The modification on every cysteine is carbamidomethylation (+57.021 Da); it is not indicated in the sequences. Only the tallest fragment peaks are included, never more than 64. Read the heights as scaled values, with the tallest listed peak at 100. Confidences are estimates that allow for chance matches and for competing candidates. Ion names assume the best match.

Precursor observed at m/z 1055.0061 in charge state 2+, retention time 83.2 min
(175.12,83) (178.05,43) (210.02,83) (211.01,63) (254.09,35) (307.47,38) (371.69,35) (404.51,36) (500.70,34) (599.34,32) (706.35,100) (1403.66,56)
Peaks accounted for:
* 175.12 = y(1) +R
* 1403.66 = y(11)
* 706.35 = b(6)
Interpretation: YLASRDPWSPVHICHDR
Estimated confidence: tentative, 60%
Next best: none of these, tentative, 40%
Measured neutral mass: 2107.998 Da

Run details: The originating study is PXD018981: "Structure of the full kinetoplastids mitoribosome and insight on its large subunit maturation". The study covers Leishmania tarentolae and Trypanosoma cruzi cruzi. Digestion protease: trypsin. Instrument used: Q Exactive. Fragmentation used: HCD.